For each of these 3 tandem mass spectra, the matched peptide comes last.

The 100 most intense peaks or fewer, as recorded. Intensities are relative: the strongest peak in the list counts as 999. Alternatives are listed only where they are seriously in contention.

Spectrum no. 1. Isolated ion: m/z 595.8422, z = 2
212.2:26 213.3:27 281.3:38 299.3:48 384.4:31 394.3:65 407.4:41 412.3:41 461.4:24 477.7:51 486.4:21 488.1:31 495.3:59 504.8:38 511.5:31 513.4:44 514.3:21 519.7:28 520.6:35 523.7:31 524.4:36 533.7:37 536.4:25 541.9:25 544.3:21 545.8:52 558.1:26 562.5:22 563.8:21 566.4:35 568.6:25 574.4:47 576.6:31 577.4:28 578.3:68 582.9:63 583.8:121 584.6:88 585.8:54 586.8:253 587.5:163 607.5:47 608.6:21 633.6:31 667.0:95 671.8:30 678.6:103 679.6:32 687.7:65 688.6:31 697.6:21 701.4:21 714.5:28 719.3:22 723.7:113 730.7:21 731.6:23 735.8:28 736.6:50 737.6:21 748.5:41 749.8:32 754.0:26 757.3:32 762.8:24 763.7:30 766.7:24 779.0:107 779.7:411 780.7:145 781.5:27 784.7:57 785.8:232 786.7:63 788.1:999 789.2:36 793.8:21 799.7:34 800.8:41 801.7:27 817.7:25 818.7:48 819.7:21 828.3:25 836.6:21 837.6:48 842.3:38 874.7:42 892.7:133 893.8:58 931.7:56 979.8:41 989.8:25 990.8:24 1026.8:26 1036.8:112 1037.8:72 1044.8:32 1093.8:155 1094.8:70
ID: PGGSITASLFLK [99%]
Mass error: -0.7 ppm | Matched intensity: 36% | Precursor neutral mass: 1189.670 Da | Residues the ladder does not order: none
Peak annotations: y3 = 407.4; y4 = 520.6; y5 = 607.5; y6 = 678.6; y7 = 779.7; y8 = 892.7; y9 = 979.8; y10 = 1036.8; y11 = 1093.8; b3 = 212.2; b4 = 299.3; b5 = 412.3; b6 = 513.4; b9 = 784.7; b10 = 931.7; b11 = 1044.8; y8-H2O = 874.7; b4-H2O = 281.3; b5-H2O = 394.3; b11-H2O = 1026.8; a5 = 384.4; precursor-H2O++ = 586.8; y5 13C = 608.6; y6 13C = 679.6; y7 13C = 780.7; y8 13C = 893.8; y10 13C = 1037.8; y11 13C = 1094.8

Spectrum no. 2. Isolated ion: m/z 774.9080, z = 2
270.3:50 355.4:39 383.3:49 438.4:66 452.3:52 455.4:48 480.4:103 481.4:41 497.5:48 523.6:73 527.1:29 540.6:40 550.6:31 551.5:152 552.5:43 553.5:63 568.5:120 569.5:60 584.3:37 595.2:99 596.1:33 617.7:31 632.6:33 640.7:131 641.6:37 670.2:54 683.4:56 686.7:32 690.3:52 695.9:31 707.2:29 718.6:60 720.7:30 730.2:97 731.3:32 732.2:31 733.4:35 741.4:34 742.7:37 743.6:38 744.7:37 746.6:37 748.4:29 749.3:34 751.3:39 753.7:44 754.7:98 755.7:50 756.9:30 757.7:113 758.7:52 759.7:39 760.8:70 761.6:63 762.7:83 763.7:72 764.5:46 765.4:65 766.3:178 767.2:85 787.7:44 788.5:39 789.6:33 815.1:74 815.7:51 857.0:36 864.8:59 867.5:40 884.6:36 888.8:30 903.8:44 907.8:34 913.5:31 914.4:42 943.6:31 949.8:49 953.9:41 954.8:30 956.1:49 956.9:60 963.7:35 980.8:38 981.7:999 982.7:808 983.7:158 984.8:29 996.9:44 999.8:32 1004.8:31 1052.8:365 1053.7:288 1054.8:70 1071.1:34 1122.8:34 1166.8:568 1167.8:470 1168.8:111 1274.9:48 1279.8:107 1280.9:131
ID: IGVINAPLW(+31.99)YDAGK [90%]
Mass error: +2.0 ppm | Matched intensity: 47% | Precursor neutral mass: 1547.801 Da | Residues the ladder does not order: I1-V3, L8-W9, Y10-D11, A12-K14
Peak annotations: y5 = 553.5; y7 = 884.6; y8 = 981.7; y9 = 1052.8; y10 = 1166.8; y11 = 1279.8; y11++ = 640.7; b5 = 497.5; b6 = 568.5; b11 = 1274.9; y8-H2O = 963.7; b5-NH3 = 480.4; b6-H2O = 550.6; b6-NH3 = 551.5; b8-H2O = 760.8; a4 = 355.4; a6 = 540.6; precursor-H2O++ = 766.3; b5-NH3 13C = 481.4; b6-NH3 13C = 552.5; b6 13C = 569.5; y9 13C = 1053.7; y10 13C = 1167.8

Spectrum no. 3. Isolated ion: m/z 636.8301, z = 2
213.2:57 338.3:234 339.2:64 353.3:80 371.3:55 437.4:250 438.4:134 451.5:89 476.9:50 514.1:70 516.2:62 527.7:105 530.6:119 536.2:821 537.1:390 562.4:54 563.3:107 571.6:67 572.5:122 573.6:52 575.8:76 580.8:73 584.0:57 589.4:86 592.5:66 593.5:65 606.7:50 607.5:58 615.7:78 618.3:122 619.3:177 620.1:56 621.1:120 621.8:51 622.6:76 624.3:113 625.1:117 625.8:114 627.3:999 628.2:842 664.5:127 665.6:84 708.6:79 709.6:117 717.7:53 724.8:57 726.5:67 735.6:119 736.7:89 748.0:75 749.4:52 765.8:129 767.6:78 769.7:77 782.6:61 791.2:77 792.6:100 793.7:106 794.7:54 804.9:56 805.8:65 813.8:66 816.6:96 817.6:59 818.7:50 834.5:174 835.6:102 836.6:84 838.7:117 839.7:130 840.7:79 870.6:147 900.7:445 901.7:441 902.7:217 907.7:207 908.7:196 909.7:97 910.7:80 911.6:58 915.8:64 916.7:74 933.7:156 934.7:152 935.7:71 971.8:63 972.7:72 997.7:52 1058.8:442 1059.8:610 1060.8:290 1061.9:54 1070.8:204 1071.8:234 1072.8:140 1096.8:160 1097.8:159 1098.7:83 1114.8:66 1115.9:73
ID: SLYDQQVVYR with an M+2 precursor [99%]
Matched intensity: 21% | Precursor neutral mass: 1271.646 Da (M+2 peak) | Residues the ladder does not order: S1-L2
Peak annotations: y2 = 338.3; y3 = 437.4; y5 = 664.5; y6 = 792.6; y7 = 907.7; y8 = 1070.8; b5 = 607.5; b6 = 735.6; b7 = 834.5; b8 = 933.7; b9 = 1096.8; b5-H2O = 589.4; b7-H2O = 816.6; b8-NH3 = 916.7; y8++ or y4 = 536.2; b7 13C = 835.6

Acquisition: The sample comes from Selaginella moellendorffii. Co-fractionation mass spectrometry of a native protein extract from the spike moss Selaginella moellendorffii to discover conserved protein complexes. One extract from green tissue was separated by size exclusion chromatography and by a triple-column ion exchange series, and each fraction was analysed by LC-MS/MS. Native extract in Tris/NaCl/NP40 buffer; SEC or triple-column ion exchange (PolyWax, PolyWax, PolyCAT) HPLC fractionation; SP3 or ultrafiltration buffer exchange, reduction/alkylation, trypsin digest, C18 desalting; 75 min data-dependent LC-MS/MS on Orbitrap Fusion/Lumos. Proteins were cut into peptides with trypsin. The mass spectrometer was Orbitrap Fusion Lumos. Fragment masses are of low resolution, good to about 0.5 m/z.